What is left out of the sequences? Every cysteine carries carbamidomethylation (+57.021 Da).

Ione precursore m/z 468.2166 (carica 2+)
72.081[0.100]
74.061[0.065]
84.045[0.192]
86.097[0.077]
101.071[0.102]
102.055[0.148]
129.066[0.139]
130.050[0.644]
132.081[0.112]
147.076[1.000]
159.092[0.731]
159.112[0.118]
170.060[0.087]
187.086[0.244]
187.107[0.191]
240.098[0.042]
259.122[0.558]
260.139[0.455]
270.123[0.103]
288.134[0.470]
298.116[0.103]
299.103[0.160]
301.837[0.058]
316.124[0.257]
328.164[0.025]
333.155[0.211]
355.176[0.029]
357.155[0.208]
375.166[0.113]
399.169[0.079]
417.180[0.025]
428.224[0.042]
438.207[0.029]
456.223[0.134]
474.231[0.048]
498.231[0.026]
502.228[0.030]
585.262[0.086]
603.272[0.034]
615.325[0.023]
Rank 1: TWSVEWQ
Conf.: 0.99
Mods: none | Chemical formula: C44H58N10O13 | Mass error: +0.2 ppm | Intensity explained: 73% | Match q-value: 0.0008 | Source protein: dihydroorotase (SMACR_05564, A0A8S8ZXF4) | Stretches of unproven order: T1-W2
Peak identities:
* 147.076 = y1
* 333.155 = y2
* 288.134 = b2
* 375.166 = b3
* 474.231 = b4
* 603.272 = b5
* 129.066 = y1-H2O
* 130.050 = y1-NH3
* 270.123 = b2-H2O
* 357.155 = b3-H2O
* 456.223 = b4-H2O
* 585.262 = b5-H2O
* 74.061 = a1
* 260.139 = a2
* 159.112 = SV-CO internal
* 187.107 = SV internal
* 502.228 = WSVE internal
* 72.081 = imm V
* 84.045 = imm E-H2O
* 101.071 = imm Q
* 102.055 = imm E
* 159.092 = imm W

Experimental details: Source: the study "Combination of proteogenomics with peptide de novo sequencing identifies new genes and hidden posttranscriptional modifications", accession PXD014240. Origin (species): Sordaria macrospora. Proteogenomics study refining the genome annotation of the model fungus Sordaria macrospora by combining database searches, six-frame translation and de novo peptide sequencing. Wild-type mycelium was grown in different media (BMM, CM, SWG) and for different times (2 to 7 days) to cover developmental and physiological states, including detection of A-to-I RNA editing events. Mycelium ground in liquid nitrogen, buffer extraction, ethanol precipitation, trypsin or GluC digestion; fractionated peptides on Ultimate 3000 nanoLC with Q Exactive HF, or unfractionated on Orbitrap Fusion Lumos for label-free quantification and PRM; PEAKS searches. The peptides result from digestion with trypsin.